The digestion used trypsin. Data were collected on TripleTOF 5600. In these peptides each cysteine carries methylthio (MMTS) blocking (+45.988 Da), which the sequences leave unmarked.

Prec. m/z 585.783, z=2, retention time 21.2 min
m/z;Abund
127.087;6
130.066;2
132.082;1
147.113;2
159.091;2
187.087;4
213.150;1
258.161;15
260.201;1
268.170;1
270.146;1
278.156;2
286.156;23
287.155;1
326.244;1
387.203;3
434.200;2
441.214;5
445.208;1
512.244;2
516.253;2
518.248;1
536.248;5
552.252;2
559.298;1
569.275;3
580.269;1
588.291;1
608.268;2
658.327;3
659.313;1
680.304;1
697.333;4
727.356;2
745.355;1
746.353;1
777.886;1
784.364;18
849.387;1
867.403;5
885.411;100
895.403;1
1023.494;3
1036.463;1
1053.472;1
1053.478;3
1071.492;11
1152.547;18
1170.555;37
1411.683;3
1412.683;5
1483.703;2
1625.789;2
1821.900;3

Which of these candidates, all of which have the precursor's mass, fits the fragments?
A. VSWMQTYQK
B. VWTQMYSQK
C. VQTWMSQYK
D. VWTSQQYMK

VWTSQQYMK, candidate D. b and y ions that find a matching peak: 4 for A, 7 for B, 3 for C and 11 for D.

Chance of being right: 0.99
Peak labels:
885.411 → y7
1170.555 → precursor
286.156 → b2
784.364 → y6
258.161 → a2
1071.492 → y8
536.248 → y8++
867.403 → y7-H2O
441.214 → y3
697.333 → y5
1053.478 → y8-H2O
569.275 → y4
387.203 → b3
278.156 → y2
434.200 → y7-H2O++
159.091 → imm(W)
147.113 → y1
552.252 → y4-NH3
445.208 → int. TSQQ
680.304 → y5-NH3
287.155 → b2 isotope